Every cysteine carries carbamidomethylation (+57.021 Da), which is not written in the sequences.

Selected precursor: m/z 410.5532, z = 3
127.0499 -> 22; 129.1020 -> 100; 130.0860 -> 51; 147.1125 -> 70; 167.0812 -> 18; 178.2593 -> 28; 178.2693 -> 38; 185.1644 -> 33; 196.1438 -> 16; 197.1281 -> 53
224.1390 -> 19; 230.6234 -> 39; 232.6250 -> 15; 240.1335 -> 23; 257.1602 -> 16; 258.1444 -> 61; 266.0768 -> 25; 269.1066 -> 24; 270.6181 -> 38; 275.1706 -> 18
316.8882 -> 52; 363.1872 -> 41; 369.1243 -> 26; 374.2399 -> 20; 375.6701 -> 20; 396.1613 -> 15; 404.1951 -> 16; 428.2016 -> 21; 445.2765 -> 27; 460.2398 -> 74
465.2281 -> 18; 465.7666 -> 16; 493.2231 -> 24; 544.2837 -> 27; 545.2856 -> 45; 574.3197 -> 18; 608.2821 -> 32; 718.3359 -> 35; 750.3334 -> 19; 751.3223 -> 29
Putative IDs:
1. NGQIDKEAVQK 99%
Modified residues: none
Theoretical neutral mass: 1228.6412 Da
Mass error: -2.8 ppm
Bond coverage: 6 of 10
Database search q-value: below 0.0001
Source protein: ATP-dependent 6-phosphofructokinase (PFKP, A0A8I5N1Y0)
Precursor neutral mass: 1228.638 Da
Stretches of unproven order: N1-Q3, I4-K6
Fragment assignments:
129.1020: y1-H2O
130.0860: y1-NH3
147.1125: y1
257.1602: y2-H2O
258.1444: y2-NH3
275.1706: y2
374.2399: y3
445.2765: y4
465.7666: y8^2+
574.3197: y5

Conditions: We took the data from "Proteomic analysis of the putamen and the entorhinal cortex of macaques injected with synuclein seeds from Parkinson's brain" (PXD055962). Protein cleavage by trypsin. Instrument = Orbitrap Fusion Lumos; fragmentation = HCD.